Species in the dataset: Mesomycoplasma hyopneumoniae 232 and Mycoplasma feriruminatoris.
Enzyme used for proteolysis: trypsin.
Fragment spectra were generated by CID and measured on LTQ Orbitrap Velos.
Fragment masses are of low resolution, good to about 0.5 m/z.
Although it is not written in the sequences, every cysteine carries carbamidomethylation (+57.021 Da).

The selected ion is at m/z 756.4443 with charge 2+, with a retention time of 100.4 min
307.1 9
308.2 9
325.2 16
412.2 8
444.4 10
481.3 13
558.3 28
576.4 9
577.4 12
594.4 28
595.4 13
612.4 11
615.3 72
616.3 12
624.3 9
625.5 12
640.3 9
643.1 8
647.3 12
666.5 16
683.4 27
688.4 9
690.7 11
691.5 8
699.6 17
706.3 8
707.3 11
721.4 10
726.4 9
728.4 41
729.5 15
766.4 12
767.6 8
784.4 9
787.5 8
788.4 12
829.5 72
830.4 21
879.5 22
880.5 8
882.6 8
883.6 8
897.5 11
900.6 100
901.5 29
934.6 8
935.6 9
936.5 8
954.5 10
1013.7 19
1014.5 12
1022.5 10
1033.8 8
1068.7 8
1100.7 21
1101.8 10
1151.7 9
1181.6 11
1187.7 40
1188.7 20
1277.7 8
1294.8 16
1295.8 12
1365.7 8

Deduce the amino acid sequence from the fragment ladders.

The neutral mass calculated from the precursor m/z 756.4443 and charge 2+ is 1510.874 Da.

Reading the y ions from the C-terminus, with water plus a proton (19.018) as the start:
y 444.4: +425.4 = a gap of unknown composition
y 558.3: +113.9 = N
y 615.3: +57.0 = G
y 728.4: +113.1 = L/I
y 829.5: +101.1 = T
y 900.6: +71.1 = A
y 1013.7: +113.1 = L/I
y 1100.7: +87.0 = S
y 1187.7: +87.0 = S
From the last y ion to the whole peptide (MH+): 324.2 = a gap of unknown composition

Reading the b ions from the N-terminus, with a proton (1.007) as the start:
b 325.2: +324.2 = a gap of unknown composition
b 412.2: +87.0 = S
b 612.4: +200.2 = maybe A + E, or L/I + S, or T + V; order not shown
b 683.4: +71.0 = A
b 784.4: +101.0 = T
b 897.5: +113.1 = L/I
b 954.5: +57.0 = G
b 1068.7: +114.2 = N
b 1181.6: +112.9 = L/I
b 1294.8: +113.2 = L/I
b 1365.7: +70.9 = A
What is left from the last b ion to MH+ less water: 128.2 = K/Q

These singly charged ions give only part of the sequence: (324.2 Da)SSLATLGNLLA(K/Q). L = Leu or Ile.

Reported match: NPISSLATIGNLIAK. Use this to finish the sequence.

NPI accounts for the 324.2 gap (calc. 324.180).
The peptide's calculated mass is 1510.872 Da.

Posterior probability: 99%
Matched peaks: 444.4 y4, 558.3 y5, 615.3 y6, 728.4 y7, 829.5 y8, 900.6 y9, 1013.7 y10, 1100.7 y11, 1187.7 y12, 699.6 y14++, 325.2 b3, 412.2 b4, 612.4 b6, 683.4 b7, 784.4 b8, 897.5 b9, 954.5 b10, 1068.7 b11, 1181.6 b12, 1294.8 b13, 1365.7 b14, 882.6 y9-H2O, 481.3 b5-H2O, 766.4 b8-H2O, 879.5 b9-H2O, 1277.7 b13-NH3, 594.4 b6-H2O or y12++, 616.3 y6 13C, 729.5 y7 13C, 830.4 y8 13C, 901.5 y9 13C, 1014.5 y10 13C, 1101.8 y11 13C, 1188.7 y12 13C, 1295.8 b13 13C